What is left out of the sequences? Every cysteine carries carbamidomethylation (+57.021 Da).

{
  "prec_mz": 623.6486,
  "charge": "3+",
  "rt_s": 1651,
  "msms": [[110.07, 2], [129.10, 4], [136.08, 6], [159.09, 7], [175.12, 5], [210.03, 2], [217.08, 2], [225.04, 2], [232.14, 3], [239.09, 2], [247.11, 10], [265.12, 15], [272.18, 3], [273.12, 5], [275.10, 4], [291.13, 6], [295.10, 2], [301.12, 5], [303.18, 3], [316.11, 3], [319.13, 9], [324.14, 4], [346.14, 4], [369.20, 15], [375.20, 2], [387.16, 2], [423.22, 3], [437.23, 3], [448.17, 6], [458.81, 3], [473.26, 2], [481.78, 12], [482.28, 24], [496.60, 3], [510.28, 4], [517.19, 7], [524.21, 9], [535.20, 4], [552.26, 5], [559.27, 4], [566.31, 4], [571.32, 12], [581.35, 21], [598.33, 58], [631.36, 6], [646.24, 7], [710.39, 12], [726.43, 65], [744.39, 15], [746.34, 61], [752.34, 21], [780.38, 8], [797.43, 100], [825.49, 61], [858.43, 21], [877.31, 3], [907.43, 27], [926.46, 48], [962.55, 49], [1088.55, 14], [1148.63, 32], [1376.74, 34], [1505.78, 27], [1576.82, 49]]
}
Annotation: 598.33 is y6, 726.43 is y7, 825.49 is y8, 962.55 is y9, 481.78 is y9²⁺, 1148.63 is y10, 631.36 is y11²⁺, 1376.74 is y12, 1505.78 is y13, 1576.82 is y14, 566.31 is y10-NH3²⁺, 744.39 is y13-H2O²⁺, 275.10 is b2-H2O, 346.14 is b3-H2O, 265.12 is a2, 316.11 is internal-AED, 324.14 is internal-WH, 437.23 is internal-IWH, 552.26 is internal-DIWH, 110.07 is immonium H, 136.08 is immonium Y, 159.09 is immonium W
Likeliest peptide: EYAEDIWHVKPARPSA (very high, 99%)
Mods: none
Molecular formula: C85H125N23O25
Monoisotopic mass: 1867.9217 Da
Precursor mass error: +1.2 ppm
Matched intensity: 48%
Bond coverage: 9 of 15
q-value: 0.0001
From protein: Alpha-1,4 glucan phosphorylase (PHOA, Q2VA40)
Location: 857-872
Protein's organism: Chlamydomonas reinhardtii

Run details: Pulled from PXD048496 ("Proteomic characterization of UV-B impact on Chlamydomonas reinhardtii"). The sample material stems from Chlamydomonas reinhardtii. Sample conditions: material: cells, membrane-enriched pellet; treatment: control (UV-B blocked); time: 16 h; medium: High Salt Medium. Protein cleavage by trypsin. Mass spectrometer: Q Exactive HF.